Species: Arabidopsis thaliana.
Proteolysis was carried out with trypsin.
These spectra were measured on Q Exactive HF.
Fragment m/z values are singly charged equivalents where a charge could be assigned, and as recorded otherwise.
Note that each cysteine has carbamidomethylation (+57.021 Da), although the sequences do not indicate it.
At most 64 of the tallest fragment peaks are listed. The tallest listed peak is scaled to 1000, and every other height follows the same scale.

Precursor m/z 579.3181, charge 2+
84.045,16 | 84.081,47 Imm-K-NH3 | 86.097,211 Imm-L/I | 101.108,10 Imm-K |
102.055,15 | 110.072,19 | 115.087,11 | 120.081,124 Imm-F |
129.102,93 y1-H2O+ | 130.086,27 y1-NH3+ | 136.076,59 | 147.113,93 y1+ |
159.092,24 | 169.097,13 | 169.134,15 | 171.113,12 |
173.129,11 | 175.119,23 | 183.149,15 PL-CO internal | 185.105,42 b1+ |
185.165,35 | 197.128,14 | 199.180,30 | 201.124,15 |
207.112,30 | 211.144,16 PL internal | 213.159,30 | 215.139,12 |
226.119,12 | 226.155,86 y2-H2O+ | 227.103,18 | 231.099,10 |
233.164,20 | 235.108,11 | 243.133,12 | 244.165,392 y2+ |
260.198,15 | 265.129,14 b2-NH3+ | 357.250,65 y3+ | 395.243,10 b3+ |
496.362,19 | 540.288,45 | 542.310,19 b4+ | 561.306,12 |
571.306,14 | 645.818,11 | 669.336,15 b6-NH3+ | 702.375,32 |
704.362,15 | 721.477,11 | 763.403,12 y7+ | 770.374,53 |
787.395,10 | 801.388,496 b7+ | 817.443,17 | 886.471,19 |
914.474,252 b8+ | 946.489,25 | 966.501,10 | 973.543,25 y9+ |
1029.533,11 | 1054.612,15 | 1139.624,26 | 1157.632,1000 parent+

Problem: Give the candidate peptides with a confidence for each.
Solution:
  [Formyl]-RPLFGSDLPK (fairly high, 85%)

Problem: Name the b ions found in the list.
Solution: b1, b3, b4, b7 and b8.

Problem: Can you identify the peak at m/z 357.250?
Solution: m/z 357.250, ion y3+, the last 3 residues (LPK), charge 1+.